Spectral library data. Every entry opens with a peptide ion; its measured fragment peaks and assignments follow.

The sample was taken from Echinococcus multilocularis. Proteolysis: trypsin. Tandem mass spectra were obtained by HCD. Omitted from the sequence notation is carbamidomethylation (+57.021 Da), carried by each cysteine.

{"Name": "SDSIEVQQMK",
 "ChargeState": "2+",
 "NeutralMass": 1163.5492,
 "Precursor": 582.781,
 "ms2": [[84.045,11,"immonium E-H2O"],[84.082,22,"immonium K-NH3"],[84.706,4],[86.097,71,"immonium L/I"],[87.056,6],[101.072,18,"immonium Q"],[102.056,9,"immonium E"],[104.054,9,"immonium M"],[110.072,5],[115.050,18],[120.081,13],[127.443,3],[128.108,4],[129.067,4],[129.102,37,"y1-H2O+"],[130.087,14,"y1-NH3+"],[131.082,7],[134.859,3],[136.076,7],[146.093,5],[147.113,28,"y1+"],[148.818,3],[154.868,3],[155.118,18],[157.061,50],[173.129,81,"int. SI-CO"],[175.072,38,"a2+"],[175.120,9],[181.061,4],[181.098,7],[183.114,11,"int. SI-H2O"],[185.056,7,"b2-H2O+"],[191.118,4],[199.072,11],[201.123,27,"int. SI"],[203.066,89,"b2+"],[203.088,3],[209.092,4],[211.108,7],[215.140,7,"int. IE-CO"],[216.425,7],[216.450,28],[217.084,6],[228.135,10,"int. VQ"],[239.114,8],[240.098,7],[242.097,4],[243.134,11,"int. IE"],[244.094,7],[245.077,4],[254.078,5],[257.124,25,"int. QQ"],[260.109,4],[262.104,7,"a3+"],[270.144,6],[271.103,8],[272.087,63,"b3-H2O+"],[278.152,25,"y2+"],[290.098,58,"b3+"],[298.139,17,"int. DSI-H2O"],[302.641,15],[312.156,3,"int. SIE-H2O"],[316.153,5,"int. DSI"],[330.166,13,"int. SIE"],[332.107,4],[339.167,31,"int. EVQ-H2O"],[356.194,13,"int. VQQ"],[357.176,40,"int. EVQ"],[374.202,3],[375.188,6,"a4+"],[385.174,10,"b4-H2O+"],[388.203,17,"y3-H2O+"],[389.186,27,"y3-NH3+"],[401.132,4],[403.182,5,"b4+"],[406.212,22,"y3+"],[417.220,4],[429.237,5,"int. SIEV"],[438.231,4],[467.224,6],[485.235,11,"int. EVQQ"],[499.234,4],[516.261,20,"y4-H2O+"],[517.244,34,"y4-NH3+"],[534.270,21,"y4+"],[564.294,4],[570.465,3],[616.273,5],[633.340,48,"y5+"],[648.332,12],[727.356,5],[735.365,29],[744.367,22,"y6-H2O+"],[762.382,100,"y6+"],[807.383,6],[846.906,4],[848.445,11],[875.466,20,"y7+"],[938.412,4],[962.496,18,"y8+"]]}
ID confidence: 99%

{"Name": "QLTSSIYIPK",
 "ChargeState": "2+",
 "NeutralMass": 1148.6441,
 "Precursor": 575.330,
 "ms2": [[83.061,4],[84.045,16,"immonium Q-NH3"],[84.081,30,"immonium K-NH3"],[86.097,48,"immonium L/I"],[87.056,4],[101.071,7,"a1+"],[101.108,5,"immonium K"],[102.055,7],[104.053,3],[110.072,17],[120.081,11],[126.055,3],[129.066,8],[129.102,44,"y1-H2O+"],[130.065,4],[130.086,9,"y1-NH3+"],[136.075,20,"immonium Y"],[141.065,5],[143.082,3],[143.118,3],[147.113,27,"y1+"],[154.049,3],[155.081,5],[159.091,20],[161.092,7,"int. TS-CO"],[169.133,7],[170.060,2],[171.076,7,"int. TS-H2O"],[173.128,18,"int. SI-CO"],[175.119,11],[183.113,6,"int. SI-H2O"],[186.124,6],[187.144,3],[189.087,11,"int. TS"],[196.145,18],[197.128,32],[200.103,8],[201.123,13,"int. SI"],[214.155,29,"a2+"],[217.081,9],[224.140,8,"b2-H2O+"],[225.122,8,"b2-NH3+"],[226.155,19,"y2-H2O+"],[229.118,10],[240.097,3],[242.150,6,"b2+"],[244.165,100,"y2+"],[249.161,3,"int. IY-CO"],[258.107,3],[270.144,3,"int. SSI-H2O"],[277.154,5,"int. IY"],[278.153,4],[288.154,4,"int. SSI"],[302.635,10],[302.677,3],[308.162,3],[310.175,3],[313.186,3],[325.185,4,"b3-H2O+"],[326.171,15,"b3-NH3+"],[357.249,9,"y3+"],[364.188,8,"int. SIY"],[367.197,4],[371.190,5],[377.181,3],[389.198,3],[395.191,7],[433.208,4],[446.202,3],[451.216,8,"int. SSIY"],[464.215,7],[481.241,3],[482.223,5],[499.249,5,"b5-H2O+"],[504.269,3],[520.313,8,"y4+"],[534.253,8],[552.269,4],[566.319,5,"precursor-H2O++"],[569.274,9],[577.292,3],[594.325,8],[595.311,6],[605.294,4],[612.335,11,"b6-H2O+"],[629.335,3],[633.392,4,"y5+"],[647.334,3],[665.346,3],[720.436,7,"y6+"],[742.283,3],[747.400,3],[775.398,19,"b7-H2O+"],[776.391,5],[807.456,5,"y7+"],[821.422,3],[880.450,3],[888.475,5,"b8-H2O+"],[908.508,8,"y8+"],[935.518,3]]}
ID confidence: 99%

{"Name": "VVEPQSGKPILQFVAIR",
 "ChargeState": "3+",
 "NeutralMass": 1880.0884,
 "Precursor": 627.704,
 "ms2": [[130.086,5],[136.076,19],[141.066,5],[141.103,3],[147.113,10],[157.134,8,"int. AI-CO"],[158.093,6,"y1-NH3+"],[159.091,4],[169.097,3],[170.093,3],[171.113,4,"int. VA"],[171.149,81,"a2+"],[175.119,24,"y1+"],[181.097,4],[183.113,3],[183.149,17,"int. PI-CO"],[185.129,5,"int. AI"],[186.087,4],[186.124,14,"int. GK"],[188.103,3,"int. QS-CO"],[195.088,4],[197.129,4],[198.088,3,"int. QS-H2O"],[198.124,7,"int. PQ-CO"],[199.144,55,"b2+"],[199.179,3],[200.145,4,"b2+ M+1"],[201.124,7,"int. VE-CO"],[209.092,5],[211.144,11,"int. PI"],[215.139,4],[216.099,5,"int. QS"],[219.149,3],[226.119,35,"int. PQ"],[229.119,6,"int. VE"],[242.150,7,"int. LQ"],[244.165,7],[256.093,4],[271.175,3,"y2-NH3+"],[273.156,6,"int. SGK"],[274.104,3],[288.203,9,"y2+"],[302.649,18],[313.151,11,"int. PQS"],[328.187,6,"b3+"],[337.150,16],[343.237,4],[359.240,16,"y3+"],[370.168,4],[383.203,5],[384.187,3],[401.215,4,"int. QSGK"],[458.307,17,"y4+"],[470.232,4],[483.297,3],[498.268,12,"int. PQSGK"],[503.280,5],[508.285,6],[512.969,4],[518.642,7,"y14+++"],[528.835,8,"y9++"],[593.381,3],[594.331,4],[605.379,28,"y5+"],[611.346,4],[618.311,4],[620.357,4],[621.376,4],[629.363,8],[664.908,12,"y12++"],[708.396,4],[716.414,8,"y6-NH3+"],[719.929,5,"y13-H2O++"],[720.429,11,"y13-NH3++"],[728.929,6,"y13++"],[733.433,27,"y6+"],[743.526,5],[749.344,4],[760.434,3],[770.464,3],[777.461,20,"y14++"],[788.410,4],[789.394,3],[817.424,5],[819.434,8],[832.977,8,"y15-H2O++"],[836.380,5],[846.521,20,"y7+"],[849.478,5],[901.486,4],[959.590,6,"y8+"],[983.449,4],[1012.521,3],[1039.628,3,"y9-NH3+"],[1056.656,100,"y9+"],[1056.919,4],[1120.649,5],[1184.762,4,"y10+"],[1241.762,6,"y11+"],[1328.798,13,"y12+"]]}
ID confidence: 99%